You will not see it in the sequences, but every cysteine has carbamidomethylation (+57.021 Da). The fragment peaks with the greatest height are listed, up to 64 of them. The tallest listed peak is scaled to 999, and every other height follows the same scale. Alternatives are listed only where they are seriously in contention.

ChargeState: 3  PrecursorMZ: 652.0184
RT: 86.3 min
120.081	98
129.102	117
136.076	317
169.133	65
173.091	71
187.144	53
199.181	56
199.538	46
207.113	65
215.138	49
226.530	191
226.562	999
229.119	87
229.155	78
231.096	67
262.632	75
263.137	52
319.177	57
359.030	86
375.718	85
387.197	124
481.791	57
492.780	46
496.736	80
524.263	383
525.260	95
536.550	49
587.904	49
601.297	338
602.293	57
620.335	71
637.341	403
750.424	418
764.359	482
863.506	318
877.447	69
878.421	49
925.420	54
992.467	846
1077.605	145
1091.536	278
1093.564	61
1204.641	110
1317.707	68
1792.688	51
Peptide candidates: {"RLDTDYIDVLLLHRPD": 0.99}
Modified residues: none
Elemental formula: C87H140N24O27
Calculated mass: 1953.0320 Da
Share of listed intensity explained: 65%
Bond coverage: 10 of 15
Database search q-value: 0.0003
Protein: Aldo/keto reductase (CBS1_06085, A0ABX5QT99)
Residues: 104-119
Taxon: Fervidobacterium changbaicum
What each peak is:
- 231.10: y2
- 387.20: y3
- 524.26: y4
- 262.63: y4++
- 637.34: y5
- 319.18: y5++
- 750.42: y6
- 375.72: y6++
- 863.51: y7
- 481.79: y8++
- 1077.61: y9
- 601.30: b5
- 764.36: b6
- 877.45: b7
- 992.47: b8
- 496.74: b8++
- 1091.54: b9
- 1204.64: b10
- 1317.71: b11
- 229.12: internal LD
- 136.08: imm. Y

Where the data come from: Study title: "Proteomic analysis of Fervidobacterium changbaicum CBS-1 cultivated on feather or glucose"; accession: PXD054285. Origin (species): Fervidobacterium changbaicum. Recorded for this sample: strain: CBS-1; genome: CP026721. Proteins were subjected to digestion with trypsin. For these measurements the instrument was Orbitrap Exploris 480.